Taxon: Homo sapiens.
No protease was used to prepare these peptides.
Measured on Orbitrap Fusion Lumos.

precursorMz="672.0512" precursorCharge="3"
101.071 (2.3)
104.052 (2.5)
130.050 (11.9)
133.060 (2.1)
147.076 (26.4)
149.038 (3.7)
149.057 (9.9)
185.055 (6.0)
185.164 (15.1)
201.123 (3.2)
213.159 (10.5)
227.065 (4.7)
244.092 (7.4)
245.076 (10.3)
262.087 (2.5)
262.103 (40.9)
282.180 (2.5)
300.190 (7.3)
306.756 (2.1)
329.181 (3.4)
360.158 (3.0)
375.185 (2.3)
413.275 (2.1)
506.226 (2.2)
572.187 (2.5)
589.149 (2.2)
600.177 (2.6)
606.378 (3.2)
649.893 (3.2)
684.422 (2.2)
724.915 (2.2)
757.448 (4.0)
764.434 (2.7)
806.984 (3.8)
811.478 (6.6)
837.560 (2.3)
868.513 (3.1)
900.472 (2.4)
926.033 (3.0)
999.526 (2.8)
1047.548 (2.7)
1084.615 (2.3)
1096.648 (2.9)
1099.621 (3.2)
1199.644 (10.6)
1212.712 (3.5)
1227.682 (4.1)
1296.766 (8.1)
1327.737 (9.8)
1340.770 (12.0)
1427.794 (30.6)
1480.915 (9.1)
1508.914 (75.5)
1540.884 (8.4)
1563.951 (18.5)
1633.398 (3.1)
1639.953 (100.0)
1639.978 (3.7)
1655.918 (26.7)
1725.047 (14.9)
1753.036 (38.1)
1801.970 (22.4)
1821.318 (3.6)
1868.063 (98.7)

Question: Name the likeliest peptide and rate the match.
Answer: LVSIQKSIVSRSPIMIDQ
ID confidence: very strong, 99%

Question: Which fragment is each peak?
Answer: y1 (147.08) | y2 (262.10) | y3 (375.19) | y4 (506.23) | y16 (1801.97) | b2 (213.16) | b3 (300.19) | b4 (413.28) | b11²⁺ (606.38) | b12²⁺ (649.89) | b14 (1508.91) | b15 (1639.95) | b16 (1753.04) | b17 (1868.06) | y1-NH3 (130.05) | y2-H2O (244.09) | y2-NH3 (245.08) | b3-H2O (282.18) | b15-H2O²⁺ (811.48) | b16-NH3²⁺ (868.51) | a2 (185.16) | a14 (1480.92) | a16 (1725.05) | int(SI) (201.12) | int(SIQ) (329.18) | int(MID) (360.16) | imm(Q) (101.07) | imm(M) (104.05)

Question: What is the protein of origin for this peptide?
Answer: Fibrous sheath-interacting protein 2 (FSIP2, Q5CZC0), residues 4228 to 4245.

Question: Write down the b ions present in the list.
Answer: b2, b3, b4, b11, b12, b14, b15, b16 and b17.

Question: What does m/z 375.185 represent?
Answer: The peak at m/z 375.185 is assigned to y3, which represents the last 3 residues (IDQ), charge 1+.